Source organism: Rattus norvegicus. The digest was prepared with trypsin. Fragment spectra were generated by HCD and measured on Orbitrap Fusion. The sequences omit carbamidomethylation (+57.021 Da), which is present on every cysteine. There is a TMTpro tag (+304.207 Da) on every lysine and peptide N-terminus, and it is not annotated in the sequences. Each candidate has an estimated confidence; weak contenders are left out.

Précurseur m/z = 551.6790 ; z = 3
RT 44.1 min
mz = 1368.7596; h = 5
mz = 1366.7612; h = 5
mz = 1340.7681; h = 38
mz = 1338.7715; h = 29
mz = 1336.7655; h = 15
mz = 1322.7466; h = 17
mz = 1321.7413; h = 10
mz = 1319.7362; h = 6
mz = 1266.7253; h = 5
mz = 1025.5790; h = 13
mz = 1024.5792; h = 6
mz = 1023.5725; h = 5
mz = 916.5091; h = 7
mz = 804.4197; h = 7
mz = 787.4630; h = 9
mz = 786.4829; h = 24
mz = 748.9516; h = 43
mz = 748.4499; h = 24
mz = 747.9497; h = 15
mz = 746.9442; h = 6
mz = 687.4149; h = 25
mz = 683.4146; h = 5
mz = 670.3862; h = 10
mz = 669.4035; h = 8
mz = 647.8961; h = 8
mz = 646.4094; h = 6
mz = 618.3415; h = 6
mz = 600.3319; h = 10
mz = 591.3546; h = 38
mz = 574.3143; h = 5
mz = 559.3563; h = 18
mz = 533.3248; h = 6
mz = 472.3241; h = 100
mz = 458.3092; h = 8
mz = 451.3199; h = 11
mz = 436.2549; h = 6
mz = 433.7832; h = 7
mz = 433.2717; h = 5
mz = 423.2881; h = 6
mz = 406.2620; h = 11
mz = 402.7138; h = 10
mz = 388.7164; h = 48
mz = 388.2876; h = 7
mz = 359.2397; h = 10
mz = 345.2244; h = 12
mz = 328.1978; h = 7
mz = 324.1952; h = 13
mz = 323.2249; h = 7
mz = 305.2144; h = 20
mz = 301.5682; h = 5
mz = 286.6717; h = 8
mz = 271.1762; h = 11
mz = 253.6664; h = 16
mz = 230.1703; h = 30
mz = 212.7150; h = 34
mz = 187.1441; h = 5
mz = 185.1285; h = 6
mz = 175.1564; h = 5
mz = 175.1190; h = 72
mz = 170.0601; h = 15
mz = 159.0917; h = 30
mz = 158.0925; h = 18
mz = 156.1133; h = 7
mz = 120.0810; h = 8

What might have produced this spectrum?
- KELSDIALR | high, 99%

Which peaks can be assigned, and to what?
y4 472.3241, y1 175.1190, b5 2+ 591.3546, tag ion 305.2144, y1-NH3 158.0925, y2-NH3 271.1762, y3 359.2397, y7 787.4630, b6 2+ 647.8961, y8 916.5091, b2 2+ 433.7832, b7 2+ 683.4146

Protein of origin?
Fructose-bisphosphate aldolase C (Aldoc, P09117), residues 14 to 22.